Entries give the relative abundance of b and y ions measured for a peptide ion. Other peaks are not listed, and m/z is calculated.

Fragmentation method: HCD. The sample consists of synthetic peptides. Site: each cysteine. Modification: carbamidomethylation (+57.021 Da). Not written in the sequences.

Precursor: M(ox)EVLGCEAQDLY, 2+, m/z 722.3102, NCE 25
(182.081;26) y1
(277.085;11) b2
(295.165;21) y2
(376.154;38) b3
(410.192;5) y3
(489.238;20) b4
(538.251;5) y4
(546.259;6) b5
(609.288;4) y5
(706.290;14) b6
(835.332;30) b7
(906.370;29) b8
(1034.428;11) b9
(1149.455;100) b10
(1262.539;10) b11

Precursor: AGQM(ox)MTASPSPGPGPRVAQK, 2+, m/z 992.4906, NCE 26
(535.200;14) b5
(707.285;30) b7
(794.317;29) b8
(864.432;15) y17^2
(919.438;43) b19^2
(928.461;14) y18^2
(978.402;15) b10
(1006.579;48) y10
(1190.664;100) y12
(1277.696;56) y13
(1348.733;10) y14
(1449.781;13) y15

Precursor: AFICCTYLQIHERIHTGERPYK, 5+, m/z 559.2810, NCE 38
(147.113;100) y1
(219.113;55) b2
(310.176;59) y2
(332.197;8) b3
(407.229;33) y3
(425.725;7) y7^2
(494.254;6) y8^2
(508.267;19) y12^3
(563.330;6) y4
(626.343;17) y15^3
(628.847;9) y10^2
(693.368;27) y11^2
(749.394;8) y6
(761.897;44) y12^2
(818.439;38) y13^2
(850.442;22) y7
(882.469;33) y14^2
(939.011;26) y15^2
(987.501;12) y8
(1020.542;12) y16^2

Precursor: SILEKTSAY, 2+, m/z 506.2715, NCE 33
(182.081;52) y1
(201.123;66) b2
(253.118;11) y2
(314.207;8) b3
(406.213;6) y7^2
(441.198;4) y4
(443.250;3) b4
(569.293;47) y5
(672.393;3) b6
(698.336;41) y6
(811.420;100) y7
(830.462;3) b8

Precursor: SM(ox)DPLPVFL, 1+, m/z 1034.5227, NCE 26
(235.075;3) b2
(279.170;13) y2
(350.102;12) b3
(447.154;13) b4
(475.292;100) y4
(560.238;42) b5
(588.376;2) y5
(657.291;4) b6
(685.428;23) y6
(756.360;57) b7
(800.455;9) y7
(903.428;32) b8

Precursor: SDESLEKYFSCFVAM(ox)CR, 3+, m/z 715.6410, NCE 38
(175.119;38) y1
(203.066;69) b2
(277.115;7) y4^2
(332.109;29) b3
(335.150;22) y2
(419.141;13) b4
(482.185;28) y3
(532.225;8) b5
(553.222;100) y4
(652.291;60) y5
(661.268;9) b6
(789.362;3) b7
(799.359;34) y6
(952.426;22) b8
(959.390;13) y7
(1046.422;18) y8
(1099.494;9) b9
(1193.490;11) y9
(1356.553;10) y10

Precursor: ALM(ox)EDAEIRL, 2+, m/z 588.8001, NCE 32
(132.102;2) y1
(185.128;31) b2
(288.203;21) y2
(332.164;16) b3
(401.287;41) y3
(461.206;2) b4
(496.740;21) y8^2
(523.253;1) b9^2
(530.330;19) y4
(553.282;6) y9^2
(576.233;2) b5
(601.367;56) y5
(647.271;1) b6
(716.394;65) y6
(776.313;1) b7
(845.436;100) y7
(992.472;42) y8
(1105.556;1) y9

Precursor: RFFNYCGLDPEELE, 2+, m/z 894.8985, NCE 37
(148.060;15) y1
(261.145;14) y2
(304.177;1) b2
(390.187;1) y3
(451.245;3) b3
(473.205;1) b7^2
(565.288;8) b4
(616.282;5) y5
(728.352;7) b5
(844.393;1) y7
(888.382;7) b6
(945.404;13) b7
(1058.488;14) b8
(1173.515;100) b9
(1270.567;1) b10
(1399.610;7) b11
(1528.653;5) b12